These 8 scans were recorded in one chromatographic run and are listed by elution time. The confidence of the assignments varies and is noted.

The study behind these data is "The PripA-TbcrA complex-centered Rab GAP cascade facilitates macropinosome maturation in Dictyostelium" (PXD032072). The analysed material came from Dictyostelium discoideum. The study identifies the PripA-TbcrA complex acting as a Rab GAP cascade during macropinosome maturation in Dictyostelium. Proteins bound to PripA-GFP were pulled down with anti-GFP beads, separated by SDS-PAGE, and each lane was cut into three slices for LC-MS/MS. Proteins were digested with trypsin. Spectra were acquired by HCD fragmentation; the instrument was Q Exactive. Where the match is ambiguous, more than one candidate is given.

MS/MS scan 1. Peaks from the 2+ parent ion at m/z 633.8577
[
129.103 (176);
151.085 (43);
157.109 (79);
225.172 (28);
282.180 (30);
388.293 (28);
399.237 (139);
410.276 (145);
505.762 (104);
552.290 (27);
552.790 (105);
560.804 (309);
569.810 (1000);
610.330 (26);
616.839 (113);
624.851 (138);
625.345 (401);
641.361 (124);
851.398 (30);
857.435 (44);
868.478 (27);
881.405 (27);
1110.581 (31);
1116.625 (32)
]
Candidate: RLEIESEIKK and a sodium ion in place of a proton (+21.982 Da), position not fixed by the fragments
Certainty: strong, 90%
Observed mass: 1265.701 Da
Marked peaks:
y3	388.293
y7	868.478
b3	399.237
b5	641.361
b9(2+)	560.804
y1-H2O	129.103
b9-NH3(2+)	552.290
precursor-H2O(2+)	624.851
precursor-NH3(2+)	625.345

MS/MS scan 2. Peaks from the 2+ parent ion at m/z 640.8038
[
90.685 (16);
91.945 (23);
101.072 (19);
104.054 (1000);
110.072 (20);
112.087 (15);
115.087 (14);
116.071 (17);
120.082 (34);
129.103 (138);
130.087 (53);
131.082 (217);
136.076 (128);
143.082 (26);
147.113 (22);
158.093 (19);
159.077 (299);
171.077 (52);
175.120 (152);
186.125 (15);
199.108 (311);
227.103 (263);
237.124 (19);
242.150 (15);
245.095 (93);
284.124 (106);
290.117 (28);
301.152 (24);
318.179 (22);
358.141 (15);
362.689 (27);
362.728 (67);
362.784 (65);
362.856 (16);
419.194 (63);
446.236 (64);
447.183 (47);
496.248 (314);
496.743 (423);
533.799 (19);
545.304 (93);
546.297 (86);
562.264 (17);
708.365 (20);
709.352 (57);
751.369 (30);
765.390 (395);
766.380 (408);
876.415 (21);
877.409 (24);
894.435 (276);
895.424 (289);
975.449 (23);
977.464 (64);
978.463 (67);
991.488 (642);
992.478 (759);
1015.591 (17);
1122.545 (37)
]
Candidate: SAMPEGYVQE[+14.0157]R
Certainty: strong, 90%
Chemical formula: C54H85N15O19S
Calculated mass: 1279.5867 Da
Bonds covered: 9 of 10
Observed mass: 1279.593 Da
Marked peaks:
y1	175.120
y2	318.179
y3	446.236
y4	545.304
y5	708.365
y6	765.390
y7	894.435
y8	991.488
y8(2+)	496.248
b2	159.077
b3	290.117
y1-NH3	158.093
y2-NH3	301.152
y7-H2O	876.415
y7-NH3	877.409
a2	131.082
internal PE-CO	199.108
internal PE	227.103
internal PEG	284.124
imm. Q	101.072
imm. M	104.054
imm. R-NH3	112.087
imm. Y	136.076

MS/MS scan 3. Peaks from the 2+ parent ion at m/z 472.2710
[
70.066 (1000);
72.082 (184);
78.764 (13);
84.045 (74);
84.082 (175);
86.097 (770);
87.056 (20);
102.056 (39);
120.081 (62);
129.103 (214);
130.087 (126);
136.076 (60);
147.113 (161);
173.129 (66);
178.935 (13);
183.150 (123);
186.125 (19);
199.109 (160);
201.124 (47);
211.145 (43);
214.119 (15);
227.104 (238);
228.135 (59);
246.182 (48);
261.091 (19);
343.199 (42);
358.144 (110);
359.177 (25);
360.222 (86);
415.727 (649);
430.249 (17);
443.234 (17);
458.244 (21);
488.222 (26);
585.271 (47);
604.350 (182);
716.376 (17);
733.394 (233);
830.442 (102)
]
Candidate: LPEMINVK
Certainty: very strong, 99%
Chemical formula: C42H74N10O12S
Calculated mass: 942.5208 Da
Bonds covered: 6 of 7
Observed mass: 942.527 Da
Peptide ends: one end was not made by the enzyme
Marked peaks:
y1	147.113
y2	246.182
y3	360.222
y5	604.350
y6	733.394
y7	830.442
y7(2+)	415.727
b2	211.145
y1-H2O	129.103
y1-NH3	130.087
y3-NH3	343.199
a2	183.150
internal NV-CO	186.125
internal PE-CO	199.109
internal NV	214.119
internal PE	227.104
internal IN	228.135
internal EM	261.091
internal PEM	358.144
internal MIN	359.177
internal MINV	458.244
internal EMIN	488.222
internal PEMIN	585.271
imm. P	70.066
imm. V	72.082
imm. E-H2O	84.045
imm. K-NH3	84.082
imm. L/I	86.097
imm. N	87.056
imm. E	102.056

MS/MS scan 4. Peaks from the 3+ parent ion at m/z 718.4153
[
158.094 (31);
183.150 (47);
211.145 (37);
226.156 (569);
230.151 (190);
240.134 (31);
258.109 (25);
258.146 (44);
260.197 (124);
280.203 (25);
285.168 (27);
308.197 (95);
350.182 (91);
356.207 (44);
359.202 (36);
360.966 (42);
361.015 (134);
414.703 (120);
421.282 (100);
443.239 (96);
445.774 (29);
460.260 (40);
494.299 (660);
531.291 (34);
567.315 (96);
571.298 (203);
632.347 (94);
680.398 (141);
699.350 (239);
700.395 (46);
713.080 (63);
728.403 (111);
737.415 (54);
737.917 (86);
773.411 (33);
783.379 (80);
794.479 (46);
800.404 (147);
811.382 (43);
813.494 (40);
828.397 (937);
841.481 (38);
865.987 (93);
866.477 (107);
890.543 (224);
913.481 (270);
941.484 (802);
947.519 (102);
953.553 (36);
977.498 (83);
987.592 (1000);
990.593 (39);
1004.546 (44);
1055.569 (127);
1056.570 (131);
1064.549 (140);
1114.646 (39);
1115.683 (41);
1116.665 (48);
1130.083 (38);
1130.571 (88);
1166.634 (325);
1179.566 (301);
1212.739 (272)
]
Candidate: RQASQQELPKPPILSGYLK
Certainty: very strong, 99%
Chemical formula: C97H161N27O28
Calculated mass: 2152.2004 Da
Bonds covered: 14 of 18
Observed mass: 2152.224 Da
Peptide ends: one end was not made by the enzyme
Marked peaks:
y2	260.197
y5	567.315
y6	680.398
y8	890.543
y8(2+)	445.774
y9	987.592
y9(2+)	494.299
y10	1115.683
y11	1212.739
b2	285.168
b3	356.207
b4	443.239
b5	571.298
b6	699.350
b6(2+)	350.182
b7	828.397
b7(2+)	414.703
b8	941.484
b10	1166.634
b11(2+)	632.347
b13(2+)	737.415
b16(2+)	865.987
b17(2+)	947.519
b7-NH3	811.382
b13-H2O(2+)	728.403
a7	800.404
internal LP-CO	183.150
internal LP	211.145
internal PK	226.156
internal LSG-H2O	240.134
internal QE	258.109
internal LSG	258.146
internal PPI	308.197
internal PPIL	421.282
b13(2+) 13C	737.917

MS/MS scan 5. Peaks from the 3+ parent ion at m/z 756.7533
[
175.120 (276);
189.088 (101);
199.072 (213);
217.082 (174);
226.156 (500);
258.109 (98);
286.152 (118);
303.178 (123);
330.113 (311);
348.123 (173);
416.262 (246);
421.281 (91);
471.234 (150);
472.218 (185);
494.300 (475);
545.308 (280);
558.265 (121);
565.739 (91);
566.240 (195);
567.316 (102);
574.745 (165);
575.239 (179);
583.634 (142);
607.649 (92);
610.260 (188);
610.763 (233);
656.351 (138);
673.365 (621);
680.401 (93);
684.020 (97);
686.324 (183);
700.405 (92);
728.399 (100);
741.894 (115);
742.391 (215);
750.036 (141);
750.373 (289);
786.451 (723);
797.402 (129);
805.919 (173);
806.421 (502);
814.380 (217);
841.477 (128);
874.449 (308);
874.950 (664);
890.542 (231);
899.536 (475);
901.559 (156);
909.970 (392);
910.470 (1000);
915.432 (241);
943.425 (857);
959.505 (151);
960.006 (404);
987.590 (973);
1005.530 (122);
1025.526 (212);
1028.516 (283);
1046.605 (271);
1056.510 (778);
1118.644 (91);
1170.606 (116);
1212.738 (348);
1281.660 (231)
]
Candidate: N[+0.9840]RQASQQELPKPPILSGYLK
Certainty: strong, 85%
Also possible: NRQ[+0.9840]ASQQELPKPPILSGYLK - very weak, 10%
Chemical formula: C101H166N28O31
Calculated mass: 2267.2274 Da
Bonds covered: 10 of 19
Observed mass: 2267.238 Da
Marked peaks, assuming the first:
y5	567.316
y6	680.401
y8	890.542
y9	987.590
y9(2+)	494.300
y11	1212.738
b4	471.234
b5	558.265
b6	686.324
b7	814.380
b8	943.425
b8(2+)	472.218
b9	1056.510
b11	1281.660
a8	915.432
a9	1028.516
internal PPIL	421.281

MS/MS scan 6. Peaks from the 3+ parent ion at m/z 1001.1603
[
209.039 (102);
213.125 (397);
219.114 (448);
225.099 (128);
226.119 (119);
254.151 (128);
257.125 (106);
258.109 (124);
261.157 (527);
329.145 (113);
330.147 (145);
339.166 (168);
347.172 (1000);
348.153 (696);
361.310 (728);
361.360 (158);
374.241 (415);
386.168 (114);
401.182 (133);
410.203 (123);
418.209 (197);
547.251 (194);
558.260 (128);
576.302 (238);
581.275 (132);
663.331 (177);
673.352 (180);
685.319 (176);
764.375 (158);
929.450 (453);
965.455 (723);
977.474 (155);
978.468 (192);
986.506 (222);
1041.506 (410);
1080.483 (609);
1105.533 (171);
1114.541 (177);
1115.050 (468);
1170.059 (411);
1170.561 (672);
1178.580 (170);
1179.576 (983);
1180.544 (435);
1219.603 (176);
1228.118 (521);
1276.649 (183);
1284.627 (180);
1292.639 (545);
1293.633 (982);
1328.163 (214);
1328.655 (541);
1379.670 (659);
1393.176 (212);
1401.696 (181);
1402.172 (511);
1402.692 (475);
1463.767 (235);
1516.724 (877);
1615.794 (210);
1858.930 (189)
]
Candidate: AQFAEVQEQLNQVHSLVDSNTSSDLNK
Certainty: moderate, 75%
Also possible: something unlisted - very weak, 25%
Observed mass: 3000.459 Da
Marked peaks:
y2	261.157
y3	374.241
y5	576.302
y6	663.331
y7	764.375
y9	965.455
y10	1080.483
y12	1292.639
y13	1379.670
y14	1516.724
y15	1615.794
y17(2+)	929.450
y20(2+)	1114.541
y21(2+)	1178.580
y22(2+)	1228.118
y24(2+)	1328.163
y25(2+)	1401.696
b3	347.172
b4	418.209
b5	547.251
b21(2+)	1170.059
y11-H2O(2+)	581.275
y18-NH3(2+)	977.474
y19-NH3(2+)	1041.506
y20-H2O(2+)	1105.533
y22-NH3(2+)	1219.603
y25-NH3(2+)	1393.176
b3-NH3	330.147
b4-NH3	401.182
internal FA	219.114
internal HS	225.099
internal QE	258.109
internal FAE	348.153
internal QEQ	386.168
b21(2+) 13C	1170.561
y24(2+) 13C	1328.655

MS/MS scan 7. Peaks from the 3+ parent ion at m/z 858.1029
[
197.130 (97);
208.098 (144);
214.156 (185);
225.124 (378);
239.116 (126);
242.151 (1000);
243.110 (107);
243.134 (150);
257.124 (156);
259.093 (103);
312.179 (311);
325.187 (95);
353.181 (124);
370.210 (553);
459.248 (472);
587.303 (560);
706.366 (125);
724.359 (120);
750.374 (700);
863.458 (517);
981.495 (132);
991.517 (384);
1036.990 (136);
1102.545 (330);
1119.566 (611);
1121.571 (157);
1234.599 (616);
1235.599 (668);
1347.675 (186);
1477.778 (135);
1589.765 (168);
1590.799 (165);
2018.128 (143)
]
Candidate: IQQIEELENQLDQQLYQFHR
Certainty: moderate, 75%
Also possible: something unlisted - very weak, 25%
Observed mass: 2571.287 Da
Marked peaks:
y2	312.179
y3	459.248
y4	587.303
y5	750.374
y6	863.458
y7	991.517
y8	1119.566
y9	1234.599
y10	1347.675
y12	1589.765
b2	242.151
b3	370.210
y8-NH3	1102.545
y16-NH3(2+)	1036.990
b2-NH3	225.124
b3-NH3	353.181
b6-NH3	724.359
a2	214.156
internal NQ	243.110
internal IE	243.134
internal QQ	257.124
internal EE	259.093
y9 13C	1235.599

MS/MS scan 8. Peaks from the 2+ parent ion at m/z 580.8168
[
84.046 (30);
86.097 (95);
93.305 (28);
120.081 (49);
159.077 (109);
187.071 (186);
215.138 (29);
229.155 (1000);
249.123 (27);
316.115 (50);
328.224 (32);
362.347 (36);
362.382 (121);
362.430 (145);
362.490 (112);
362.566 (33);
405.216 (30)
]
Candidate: GEELFTGVVPI
Certainty: moderate, 65%
Also possible: something unlisted - very weak, 35%
Observed mass: 1159.619 Da
Marked peaks:
y2	229.155
y3	328.224
b2	187.071
b3	316.115
a2	159.077
internal FT	249.123
internal FTGV	405.216
imm. E-H2O	84.046
imm. L/I	86.097
imm. F	120.081